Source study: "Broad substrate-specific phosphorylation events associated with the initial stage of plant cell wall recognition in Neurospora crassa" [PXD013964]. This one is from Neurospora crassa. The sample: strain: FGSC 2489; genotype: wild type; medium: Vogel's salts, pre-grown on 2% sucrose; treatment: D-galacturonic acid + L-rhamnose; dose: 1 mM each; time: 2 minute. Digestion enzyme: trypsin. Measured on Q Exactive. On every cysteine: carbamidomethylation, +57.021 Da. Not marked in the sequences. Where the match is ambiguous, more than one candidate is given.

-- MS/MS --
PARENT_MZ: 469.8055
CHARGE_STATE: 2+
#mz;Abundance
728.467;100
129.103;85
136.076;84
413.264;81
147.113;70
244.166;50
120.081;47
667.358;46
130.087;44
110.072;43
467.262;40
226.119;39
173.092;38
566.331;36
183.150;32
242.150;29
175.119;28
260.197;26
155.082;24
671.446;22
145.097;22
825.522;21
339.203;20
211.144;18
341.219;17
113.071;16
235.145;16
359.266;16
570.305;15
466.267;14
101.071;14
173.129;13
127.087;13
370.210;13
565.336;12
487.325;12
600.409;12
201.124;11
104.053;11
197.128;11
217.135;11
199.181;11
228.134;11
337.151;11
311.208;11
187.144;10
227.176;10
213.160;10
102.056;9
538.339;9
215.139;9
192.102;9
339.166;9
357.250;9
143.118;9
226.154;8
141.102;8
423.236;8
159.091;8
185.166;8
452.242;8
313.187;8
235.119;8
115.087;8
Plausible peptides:
* LPGALQVLK (99%)
Molecular formula: C44H79N11O11
Theoretical neutral mass: 937.5961 Da
Error: +0.4 ppm
Intensity explained: 55%
Bond coverage: 8 of 8
Measured neutral mass: 937.596 Da
Order not fixed by the main ion series: none
Peak labels: 101.071: imm(Q); 129.103: y1-H2O; 130.087: y1-NH3; 147.113: y1; 183.150: a2; 211.144: b2; 226.119: int(PGA); 242.150: int(GAL); 244.166: y4++; 260.197: y2; 311.208: a4; 313.187: int(ALQ); 339.203: b4; 341.219: int(LQV); 359.266: y3; 370.210: int(GALQ); 413.264: y8++; 467.262: int(PGALQ); 487.325: y4; 566.331: int(PGALQV); 600.409: y5; 671.446: y6; 728.467: y7; 825.522: y8